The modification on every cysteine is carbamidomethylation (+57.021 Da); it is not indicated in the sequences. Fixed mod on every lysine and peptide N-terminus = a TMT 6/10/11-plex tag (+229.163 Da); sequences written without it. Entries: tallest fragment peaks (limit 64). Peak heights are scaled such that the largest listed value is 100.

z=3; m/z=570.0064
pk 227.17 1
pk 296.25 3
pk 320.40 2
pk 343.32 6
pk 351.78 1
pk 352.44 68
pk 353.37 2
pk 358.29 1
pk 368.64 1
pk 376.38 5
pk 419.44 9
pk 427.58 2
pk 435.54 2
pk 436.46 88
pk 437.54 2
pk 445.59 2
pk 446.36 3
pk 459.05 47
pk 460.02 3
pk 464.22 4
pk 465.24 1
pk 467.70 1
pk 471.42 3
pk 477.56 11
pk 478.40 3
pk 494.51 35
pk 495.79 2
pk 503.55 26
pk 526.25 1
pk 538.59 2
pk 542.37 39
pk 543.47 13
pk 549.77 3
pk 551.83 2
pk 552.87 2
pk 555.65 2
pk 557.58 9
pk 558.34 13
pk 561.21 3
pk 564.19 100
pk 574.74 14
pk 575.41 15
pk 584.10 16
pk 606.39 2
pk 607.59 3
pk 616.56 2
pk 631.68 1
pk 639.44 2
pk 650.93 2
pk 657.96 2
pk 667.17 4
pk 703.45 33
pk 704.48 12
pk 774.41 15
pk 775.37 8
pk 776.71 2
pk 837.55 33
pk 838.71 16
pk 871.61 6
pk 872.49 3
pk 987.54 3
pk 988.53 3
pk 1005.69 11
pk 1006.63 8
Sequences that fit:
1) GALAPPTPAPETK (confidence 0.99)
Mods: only the fixed ones | Elemental formula: C72[13C]8H132N16[15N]2O22 | Precursor neutral mass: 1706.997 Da | Order not fixed by the main ion series: G1-L3, P5-T7
Identified fragments:
pk 227.17 1 <?>
pk 296.25 3 <?>
pk 320.40 2 <?>
pk 343.32 6 <?>
pk 351.78 1 <?>
pk 352.44 68 <y4^2>
pk 353.37 2 <?>
pk 358.29 1 <?>
pk 368.64 1 <?>
pk 376.38 5 <y1>
pk 419.44 9 <b7^2>
pk 427.58 2 <?>
pk 435.54 2 <?>
pk 436.46 88 <y6^2>
pk 437.54 2 <?>
pk 445.59 2 <?>
pk 446.36 3 <?>
pk 459.05 47 <b8-H2O^2>
pk 460.02 3 <?>
pk 464.22 4 <?>
pk 465.24 1 <?>
pk 467.70 1 <?>
pk 471.42 3 <b3>
pk 477.56 11 <y2>
pk 478.40 3 <y2+i>
pk 494.51 35 <b9-H2O^2>
pk 495.79 2 <?>
pk 503.55 26 <b9^2>
pk 526.25 1 <?>
pk 538.59 2 <?>
pk 542.37 39 <b4>
pk 543.47 13 <b4+i>
pk 549.77 3 <?>
pk 551.83 2 <?>
pk 552.87 2 <?>
pk 555.65 2 <?>
pk 557.58 9 <?>
pk 558.34 13 <?>
pk 561.21 3 <?>
pk 564.19 100 <precursor-H2O^3>
pk 574.74 14 <?>
pk 575.41 15 <?>
pk 584.10 16 <y9^2>
pk 606.39 2 <y3>
pk 607.59 3 <b11-H2O^2>
pk 616.56 2 <?>
pk 631.68 1 <?>
pk 639.44 2 <?>
pk 650.93 2 <?>
pk 657.96 2 <b12-H2O^2>
pk 667.17 4 <?>
pk 703.45 33 <y4>
pk 704.48 12 <y4+i>
pk 774.41 15 <y5>
pk 775.37 8 <y5+i>
pk 776.71 2 <?>
pk 837.55 33 <b7>
pk 838.71 16 <b7+i>
pk 871.61 6 <y6>
pk 872.49 3 <y6+i>
pk 987.54 3 <b9-H2O>
pk 988.53 3 <?>
pk 1005.69 11 <b9>
pk 1006.63 8 <b9+i>

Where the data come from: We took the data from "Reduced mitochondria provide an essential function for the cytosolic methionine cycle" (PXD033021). Taxon: Paratrimastix pyriformis. Conditions of this sample: material: cells; tmt channels: differential centrifugation subcellular fractions (LOPIT). The digesting enzyme was trypsin. How were the spectra acquired? On Orbitrap Fusion, using CID. The fragment scans are low resolution (about ±0.5 m/z).